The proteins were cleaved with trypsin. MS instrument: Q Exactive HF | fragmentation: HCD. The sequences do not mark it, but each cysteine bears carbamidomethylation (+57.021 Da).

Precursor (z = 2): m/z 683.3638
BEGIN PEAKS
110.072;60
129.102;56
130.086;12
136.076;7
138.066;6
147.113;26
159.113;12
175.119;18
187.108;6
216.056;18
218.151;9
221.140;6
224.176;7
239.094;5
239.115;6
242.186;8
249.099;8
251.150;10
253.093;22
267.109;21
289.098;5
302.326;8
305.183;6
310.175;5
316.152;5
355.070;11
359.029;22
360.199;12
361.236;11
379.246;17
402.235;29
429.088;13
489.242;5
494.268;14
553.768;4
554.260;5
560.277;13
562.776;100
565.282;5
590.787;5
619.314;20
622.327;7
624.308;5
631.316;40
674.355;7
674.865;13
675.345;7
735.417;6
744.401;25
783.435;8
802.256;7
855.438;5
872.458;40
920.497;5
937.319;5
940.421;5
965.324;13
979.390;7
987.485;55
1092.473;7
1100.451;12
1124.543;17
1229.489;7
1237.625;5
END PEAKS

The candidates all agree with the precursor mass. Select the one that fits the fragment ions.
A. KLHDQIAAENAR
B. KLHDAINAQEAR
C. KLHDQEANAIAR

A, which is KLHDQIAAENAR. Ion matches (b and y): 17 for A, 10 for B and 12 for C.

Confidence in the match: secure
Fragment ions:
mz,ion
562.776,y10^2
110.072,imm H
987.485,y9
872.458,y8
631.316,y6
744.401,y7
253.093,int(HD)
619.314,y11^2
175.119,y1
379.246,b3
1124.543,y10
494.268,b4
560.277,y5
360.199,y3
361.236,b3-18
251.150,int(LH)
242.186,b2
674.355,prec-18^2
622.327,b5
224.176,b2-18
735.417,b6
554.260,y10-17^2
489.242,y4
1237.625,y11
855.438,y8-17
553.768,y10-18^2
Probable co-eluting peptide: HECASCGYPSAK/2 at m/z 683.78, with y1 147.113, y2 218.151, b2 267.109, y3 305.183, y4 402.235, b7 802.256, y9 940.421, b8 965.324, y10 1100.451, y11 1229.489